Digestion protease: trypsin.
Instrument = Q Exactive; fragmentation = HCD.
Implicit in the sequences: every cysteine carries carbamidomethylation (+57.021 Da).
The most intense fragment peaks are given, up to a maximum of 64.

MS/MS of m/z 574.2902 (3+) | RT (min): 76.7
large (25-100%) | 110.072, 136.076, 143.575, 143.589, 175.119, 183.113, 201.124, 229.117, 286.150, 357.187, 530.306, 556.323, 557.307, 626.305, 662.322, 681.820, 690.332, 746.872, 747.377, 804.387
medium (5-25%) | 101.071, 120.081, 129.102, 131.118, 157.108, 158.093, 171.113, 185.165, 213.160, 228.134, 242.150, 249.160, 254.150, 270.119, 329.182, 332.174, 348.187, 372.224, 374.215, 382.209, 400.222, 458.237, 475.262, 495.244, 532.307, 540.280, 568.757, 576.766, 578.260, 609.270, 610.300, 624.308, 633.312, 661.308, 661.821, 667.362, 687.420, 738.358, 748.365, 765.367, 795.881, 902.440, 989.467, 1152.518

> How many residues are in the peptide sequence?
The peptide is 15 residues long.

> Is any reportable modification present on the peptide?
The answer is no.

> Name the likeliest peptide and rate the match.
IDIGAVYSHRPNQHN
Confidence: very high, 99%

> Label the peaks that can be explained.
* 101.071 = imm. Q
* 110.072 = imm. H
* 136.076 = imm. Y
* 201.124 = a2
* 228.134 = int(GAV)
* 229.117 = b2
* 242.150 = int(IGA)
* 270.119 = y2
* 495.244 = y8++
* 576.766 = y9++
* 609.270 = y5
* 626.305 = y10++
* 661.821 = y11++
* 681.820 = y12-NH3++
* 690.332 = y12++
* 738.358 = y13-NH3++
* 746.872 = y13++
* 747.377 = y13++ isotope
* 765.367 = y6
* 795.881 = y14-NH3++
* 804.387 = y14++
* 902.440 = y7
* 989.467 = y8
* 1152.518 = y9